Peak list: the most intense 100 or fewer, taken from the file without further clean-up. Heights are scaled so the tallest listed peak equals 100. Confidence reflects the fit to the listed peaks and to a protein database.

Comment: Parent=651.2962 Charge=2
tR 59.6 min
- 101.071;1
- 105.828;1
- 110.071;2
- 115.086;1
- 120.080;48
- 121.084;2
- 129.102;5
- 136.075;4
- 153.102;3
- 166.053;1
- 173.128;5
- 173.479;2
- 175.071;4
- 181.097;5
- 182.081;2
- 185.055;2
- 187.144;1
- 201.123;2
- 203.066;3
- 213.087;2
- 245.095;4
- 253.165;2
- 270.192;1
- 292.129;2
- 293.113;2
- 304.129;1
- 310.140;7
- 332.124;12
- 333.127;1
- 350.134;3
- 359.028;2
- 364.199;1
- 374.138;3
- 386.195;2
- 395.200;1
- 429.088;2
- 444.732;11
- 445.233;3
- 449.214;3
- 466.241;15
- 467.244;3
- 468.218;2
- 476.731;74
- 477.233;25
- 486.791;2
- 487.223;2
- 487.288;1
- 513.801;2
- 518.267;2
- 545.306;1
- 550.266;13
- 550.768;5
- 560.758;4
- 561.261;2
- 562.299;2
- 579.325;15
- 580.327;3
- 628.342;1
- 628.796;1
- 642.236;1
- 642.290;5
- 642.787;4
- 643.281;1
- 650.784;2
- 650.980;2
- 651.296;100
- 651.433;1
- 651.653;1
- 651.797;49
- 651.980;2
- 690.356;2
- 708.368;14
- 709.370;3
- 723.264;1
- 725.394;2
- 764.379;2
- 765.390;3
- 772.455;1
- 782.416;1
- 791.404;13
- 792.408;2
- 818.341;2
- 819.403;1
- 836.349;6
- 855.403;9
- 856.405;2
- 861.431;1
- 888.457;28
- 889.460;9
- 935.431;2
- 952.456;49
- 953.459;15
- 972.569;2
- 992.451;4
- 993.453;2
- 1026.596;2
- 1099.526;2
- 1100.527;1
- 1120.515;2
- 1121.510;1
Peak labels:
| m/z | ion |
|---|---|
| 101.071 | immonium Q |
| 120.080 | immonium F |
| 121.084 | immonium F+i |
| 136.075 | immonium Y |
| 175.071 | a2 |
| 182.081 | y1 |
| 185.055 | b2-18 |
| 203.066 | b2 |
| 245.095 | int. PM(ox) |
| 270.192 | int. IR |
| 292.129 | y2-18 |
| 293.113 | y2-17 |
| 310.140 | y2 |
| 332.124 | b3-18 |
| 333.127 | b3-18+i |
| 350.134 | b3 |
| 374.138 | int. PM(ox)E |
| 444.732 | y7-64^2 |
| 445.233 | y7-64^2+i |
| 449.214 | y3-17 |
| 466.241 | y3 |
| 467.244 | y3+i |
| 468.218 | y7-17^2 |
| 476.731 | y7^2 |
| 477.233 | y7^2+i |
| 487.223 | int. PM(ox)EI |
| 518.267 | y8-64^2 |
| 550.266 | y8^2 |
| 550.768 | y8^2+i |
| 560.758 | b9^2 |
| 561.261 | b9^2+i |
| 562.299 | y4-17 |
| 579.325 | y4 |
| 580.327 | y4+i |
| 642.290 | prec-18^2 |
| 642.787 | prec-18^2+i |
| 651.296 | prec^2 |
| 651.797 | prec^2+i |
| 690.356 | y5-18 |
| 708.368 | y5 |
| 709.370 | y5+i |
| 723.264 | b6 |
| 791.404 | y6-64 |
| 792.408 | y6-64+i |
| 818.341 | b7-18 |
| 836.349 | b7 |
| 855.403 | y6 |
| 856.405 | y6+i |
| 888.457 | y7-64 |
| 889.460 | y7-64+i |
| 935.431 | y7-17 |
| 952.456 | y7 |
| 953.459 | y7+i |
| 992.451 | b8 |
| 993.453 | b8+i |
| 1099.526 | y8 |
| 1100.527 | y8+i |
| 1120.515 | b9 |
| 1121.510 | b9+i |
Call: DSFPM(ox)EIRQY
Estimated confidence: 99%
Formula: C57H84N14O19S | Error: +1.6 ppm | Matched intensity: 89% | Bond coverage: 8 of 9 | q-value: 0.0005 | Observed mass: 1300.578 Da | Order not fixed by the main ion series: D1-S2

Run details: Material from Homo sapiens was analysed. Sample details: run type: fraction series; strain: SK-N-MC expressing HLA-A*02:01; material: cells; health: Ewing sarcoma; treatment: interferon gamma; dose: 100 IU/mL; time: 24 h; extract: HLA class I peptides (bb7.2 immunoprecipitation); fraction: 1. The analysis was done without digesting the sample with a protease. Spectra from Orbitrap Fusion, fragmentation method HCD.